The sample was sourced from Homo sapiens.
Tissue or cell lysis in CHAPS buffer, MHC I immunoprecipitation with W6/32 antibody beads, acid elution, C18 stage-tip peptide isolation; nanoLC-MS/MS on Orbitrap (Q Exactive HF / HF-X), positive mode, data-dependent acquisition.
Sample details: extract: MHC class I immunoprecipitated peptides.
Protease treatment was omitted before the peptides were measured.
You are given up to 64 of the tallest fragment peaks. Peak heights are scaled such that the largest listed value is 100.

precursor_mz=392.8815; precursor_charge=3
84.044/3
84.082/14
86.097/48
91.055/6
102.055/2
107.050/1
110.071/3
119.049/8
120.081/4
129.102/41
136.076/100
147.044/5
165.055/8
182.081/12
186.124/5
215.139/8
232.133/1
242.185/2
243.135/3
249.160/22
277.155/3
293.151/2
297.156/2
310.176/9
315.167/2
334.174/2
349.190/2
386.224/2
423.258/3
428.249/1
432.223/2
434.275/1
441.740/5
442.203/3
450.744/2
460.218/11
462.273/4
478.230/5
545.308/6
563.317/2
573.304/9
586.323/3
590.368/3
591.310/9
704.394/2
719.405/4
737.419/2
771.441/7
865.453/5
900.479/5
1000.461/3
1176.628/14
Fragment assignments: Imm-E-H2O = 84.044, Imm-K-NH3 = 84.082, Imm-L/I = 86.097, Imm-E = 102.055, Imm-Y = 136.076, y1 = 182.081, int GK = 186.124, int IE-CO = 215.139, int IK = 242.185, int IE = 243.135, a2 = 249.160, b2 = 277.155, y2-NH3 = 293.151, int EGK-H2O = 297.156, y2 = 310.176, int EGK = 315.167, y6^2+ = 386.224, y3 = 423.258, int IEGK = 428.249, y7-H2O^2+ = 441.740, y7^2+ = 450.744, int GKYI = 462.273, int EGKY = 478.230, a5 = 563.317, b5-H2O = 573.304, y4 = 586.323, b5 = 591.310, y6 = 771.441, y7 = 900.479, precursor = 1176.628
Peptide candidates:
  YIEGKYIKY (confidence 99%)
Monoisotopic mass: 1175.6227 Da
Bonds covered: 6 of 8
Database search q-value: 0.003
From protein: Eukaryotic elongation factor 2 kinase (EEF2K, O00418)
Residues: 231-239
Protein's organism: Homo sapiens
Measured neutral mass: 1175.623 Da
Order not shown by the fragments: Y1-I2, G4-K5